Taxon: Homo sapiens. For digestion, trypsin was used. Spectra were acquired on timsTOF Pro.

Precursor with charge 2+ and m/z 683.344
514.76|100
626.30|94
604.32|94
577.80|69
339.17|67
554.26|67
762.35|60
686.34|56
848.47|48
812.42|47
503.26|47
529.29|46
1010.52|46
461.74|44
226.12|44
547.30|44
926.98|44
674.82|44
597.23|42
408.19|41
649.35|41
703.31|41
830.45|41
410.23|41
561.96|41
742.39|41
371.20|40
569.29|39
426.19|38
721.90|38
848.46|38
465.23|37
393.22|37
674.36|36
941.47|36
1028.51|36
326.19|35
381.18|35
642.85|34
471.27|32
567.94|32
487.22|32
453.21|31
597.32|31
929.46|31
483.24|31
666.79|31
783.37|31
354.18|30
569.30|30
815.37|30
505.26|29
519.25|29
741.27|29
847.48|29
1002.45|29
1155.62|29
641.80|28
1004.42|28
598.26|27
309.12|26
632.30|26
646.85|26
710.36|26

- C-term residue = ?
  Residue: arginine (R).

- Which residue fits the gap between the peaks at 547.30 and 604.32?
  The step is 57.02; glycine (G) has residue mass 57.02 and matches it.

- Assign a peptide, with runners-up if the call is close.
  [Gln->pyro-Glu]-QVQSQAHGLQMR - 0.99

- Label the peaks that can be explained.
  - 339.17: b3
- 371.20: y6++
- 408.19: b4-H2O
- 505.26: y9-H2O++
- 547.30: y4
- 554.26: b5
- 569.29: y10-H2O++
- 604.32: y5
- 674.82: parent-NH3++
- 762.35: b7
- 812.42: y7

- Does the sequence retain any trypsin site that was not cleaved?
  None.

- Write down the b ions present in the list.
  b3, b5 and b7.

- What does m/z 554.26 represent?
  Ion b5 is the peak at m/z 554.26: the first 5 residues (QVQSQ), charge 1+.